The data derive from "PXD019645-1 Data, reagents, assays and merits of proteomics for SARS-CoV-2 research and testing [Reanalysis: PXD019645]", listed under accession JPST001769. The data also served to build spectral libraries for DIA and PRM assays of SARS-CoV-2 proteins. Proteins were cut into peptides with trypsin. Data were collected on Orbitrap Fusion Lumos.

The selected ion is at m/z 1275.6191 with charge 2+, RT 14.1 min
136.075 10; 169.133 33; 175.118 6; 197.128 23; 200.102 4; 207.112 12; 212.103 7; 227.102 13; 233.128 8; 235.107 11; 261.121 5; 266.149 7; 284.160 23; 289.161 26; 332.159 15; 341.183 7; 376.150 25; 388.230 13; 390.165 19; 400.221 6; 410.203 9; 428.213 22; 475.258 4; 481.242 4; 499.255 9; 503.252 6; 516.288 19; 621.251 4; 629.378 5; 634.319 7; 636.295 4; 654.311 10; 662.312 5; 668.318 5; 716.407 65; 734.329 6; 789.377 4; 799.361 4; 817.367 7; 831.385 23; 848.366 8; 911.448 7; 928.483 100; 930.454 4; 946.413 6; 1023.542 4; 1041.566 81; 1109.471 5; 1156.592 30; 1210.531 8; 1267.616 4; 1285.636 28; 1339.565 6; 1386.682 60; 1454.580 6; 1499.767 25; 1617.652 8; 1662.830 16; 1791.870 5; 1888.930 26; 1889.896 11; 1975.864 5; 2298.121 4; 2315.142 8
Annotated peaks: 175.12: y1 +R, 289.16: y3 +GG, 388.23: y4 +V, 516.29: y5 +Q, 629.38: y6 +I, 716.41: y7 +S, 928.48: y9 +PD, 1041.57: y10 +L, 1156.59: y11 +D, 1285.64: y12 +E, 1386.68: y13 +T, 1499.77: y14 +L, 1662.83: y15 +Y, 1791.87: y16 +E, 1888.93: y17 +P, 235.11: b2 +AY, 332.16: b3 +P, 662.31: b7, 911.45: y9-NH3, 1267.62: y12-H2O, 634.32: y12-H2O++, 2298.12: y22-H2O, 207.11: a2, 169.13: internal-PV-CO, 197.13: internal-PV, 227.10: internal-PE, 233.13: internal-YP-CO, 261.12: internal-YP, 266.15: internal-PVS-H2O, 284.16: internal-PVS, 341.18: internal-PVSG, 390.17: internal-PEY, 428.21: internal-PVSGS, 503.25: internal-PEYL, 136.08: imm Y
Sequence: AYPVSGSPEYLTEDLPDSIQVGGR, 99%
Formula: C112H172N28O40
Precursor mass error: -1.9 ppm
Intensity explained: 78%
Backbone bonds with an ion: 17 of 23
Measured neutral mass: 2549.224 Da
Order taken from the database: A1-Y2, V4-S7, P16-D17